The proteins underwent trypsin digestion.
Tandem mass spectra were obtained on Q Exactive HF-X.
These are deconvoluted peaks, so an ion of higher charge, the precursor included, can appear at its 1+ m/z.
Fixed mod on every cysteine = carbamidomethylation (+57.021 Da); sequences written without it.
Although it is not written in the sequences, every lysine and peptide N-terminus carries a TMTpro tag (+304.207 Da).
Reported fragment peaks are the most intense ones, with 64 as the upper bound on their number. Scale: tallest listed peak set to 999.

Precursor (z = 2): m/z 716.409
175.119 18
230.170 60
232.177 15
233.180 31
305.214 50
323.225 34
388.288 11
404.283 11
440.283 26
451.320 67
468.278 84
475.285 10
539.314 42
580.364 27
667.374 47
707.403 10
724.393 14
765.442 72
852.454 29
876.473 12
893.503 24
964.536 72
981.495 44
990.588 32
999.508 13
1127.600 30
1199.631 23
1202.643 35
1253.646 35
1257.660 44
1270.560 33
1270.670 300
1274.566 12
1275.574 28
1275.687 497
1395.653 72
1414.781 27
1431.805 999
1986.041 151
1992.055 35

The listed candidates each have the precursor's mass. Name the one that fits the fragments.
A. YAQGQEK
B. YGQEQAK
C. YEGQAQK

A, namely YAQGQEK. Totals of matched b and y ions: 11 for A, 4 for B and 4 for C.

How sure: 0.99
What each peak is: 305.21 whole tag | 440.28 a1 | 451.32 y1 | 468.28 b1 | 539.31 b2 | 580.36 y2 | 667.37 b3 | 707.40 p-H2O++ | 724.39 b4 | 765.44 y4 | 852.45 b5 | 876.47 y5-NH3 | 893.50 y5 | 964.54 y6 | 981.50 b6 | 1431.81 p